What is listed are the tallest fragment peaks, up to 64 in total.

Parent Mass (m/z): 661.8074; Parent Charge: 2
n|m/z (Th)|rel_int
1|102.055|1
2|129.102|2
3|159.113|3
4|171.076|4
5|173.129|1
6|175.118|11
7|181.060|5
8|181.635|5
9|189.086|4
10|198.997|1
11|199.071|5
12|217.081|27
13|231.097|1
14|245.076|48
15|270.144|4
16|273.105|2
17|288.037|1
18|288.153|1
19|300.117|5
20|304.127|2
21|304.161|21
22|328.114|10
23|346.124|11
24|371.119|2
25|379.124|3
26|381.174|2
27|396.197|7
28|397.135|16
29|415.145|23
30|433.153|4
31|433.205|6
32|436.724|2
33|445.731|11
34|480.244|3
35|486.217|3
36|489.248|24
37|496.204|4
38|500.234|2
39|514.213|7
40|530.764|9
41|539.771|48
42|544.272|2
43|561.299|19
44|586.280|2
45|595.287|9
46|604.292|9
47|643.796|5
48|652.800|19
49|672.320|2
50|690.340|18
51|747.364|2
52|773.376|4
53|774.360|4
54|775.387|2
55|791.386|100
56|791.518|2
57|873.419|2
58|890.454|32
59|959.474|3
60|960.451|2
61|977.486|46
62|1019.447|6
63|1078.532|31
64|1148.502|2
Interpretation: DETSVTEKEER (confident)
Mods: none
Chemical formula: C52H87N15O25
Mass error: +0.4 ppm
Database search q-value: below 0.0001
Observed mass: 1321.600 Da
Stretches of unproven order: none
Peak labels: imm. E = 102.055; internal TS-H2O = 171.076; y1 = 175.118; internal TS = 189.086; a2 = 217.081; internal ET = 231.097; b2 = 245.076; internal TSV-H2O = 270.144; internal TSV = 288.153; y2 = 304.161; b3-H2O = 328.114; b3 = 346.124; y6^2 = 396.197; b4-H2O = 415.145; b4 = 433.153; y3 = 433.205; y7-H2O^2 = 436.724; y7^2 = 445.731; y8-H2O^2 = 480.244; y8^2 = 489.248; b5-H2O = 514.213; y9-H2O^2 = 530.764; y9^2 = 539.771; y4-NH3 = 544.272; y4 = 561.299; y10-H2O^2 = 595.287; y10^2 = 604.292; precursor-H2O^2 = 652.800; y5 = 690.340; y6-H2O = 773.376; y6-NH3 = 774.360; y6 = 791.386; y7-NH3 = 873.419; y7 = 890.454; y8-H2O = 959.474; y8-NH3 = 960.451; y8 = 977.486; b9 = 1019.447; y9 = 1078.532; b10 = 1148.502

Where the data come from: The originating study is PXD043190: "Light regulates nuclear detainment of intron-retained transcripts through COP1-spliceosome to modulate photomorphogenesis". The sample is from Arabidopsis thaliana. Conditions of this sample: genotype: DCS1 overexpression (YFP tag); treatment: immunoprecipitation bait DCS1 (YFP tag). The sample was digested using trypsin. How were the spectra acquired? On Orbitrap Fusion, using HCD.